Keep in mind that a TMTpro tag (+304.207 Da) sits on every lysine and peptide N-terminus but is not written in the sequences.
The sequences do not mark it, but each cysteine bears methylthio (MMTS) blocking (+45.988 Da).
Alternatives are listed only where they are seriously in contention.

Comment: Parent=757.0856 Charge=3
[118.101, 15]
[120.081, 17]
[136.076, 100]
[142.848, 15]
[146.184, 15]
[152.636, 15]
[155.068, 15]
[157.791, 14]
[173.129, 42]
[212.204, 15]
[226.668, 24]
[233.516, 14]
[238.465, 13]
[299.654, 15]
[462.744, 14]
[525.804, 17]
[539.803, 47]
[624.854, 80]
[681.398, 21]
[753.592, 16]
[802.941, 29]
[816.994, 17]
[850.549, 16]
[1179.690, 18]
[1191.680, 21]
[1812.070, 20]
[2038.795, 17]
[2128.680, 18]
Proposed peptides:
#1 RNDFQLIGIQDGYLSLL | possible
Neutral mass: 2268.235 Da
Fragment ions:
[118.101, 15] [unassigned]
[120.081, 17] [F immonium]
[136.076, 100] [Y immonium]
[142.848, 15] [unassigned]
[146.184, 15] [unassigned]
[152.636, 15] [unassigned]
[155.068, 15] [unassigned]
[157.791, 14] [unassigned]
[173.129, 42] [unassigned]
[212.204, 15] [unassigned]
[226.668, 24] [unassigned]
[233.516, 14] [unassigned]
[238.465, 13] [unassigned]
[299.654, 15] [unassigned]
[462.744, 14] [unassigned]
[525.804, 17] [unassigned]
[539.803, 47] [b6++]
[624.854, 80] [b8++]
[681.398, 21] [b9++]
[753.592, 16] [unassigned]
[802.941, 29] [b11++]
[816.994, 17] [unassigned]
[850.549, 16] [unassigned]
[1179.690, 18] [unassigned]
[1191.680, 21] [b7]
[1812.070, 20] [unassigned]
[2038.795, 17] [unassigned]
[2128.680, 18] [unassigned]

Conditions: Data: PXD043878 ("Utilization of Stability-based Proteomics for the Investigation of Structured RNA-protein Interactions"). The sample was taken from Homo sapiens. Sample conditions: strain: LNCaP; material: nuclear lysate. Digestion was done with trypsin. Fragmentation: HCD; instrument: Orbitrap Exploris 480.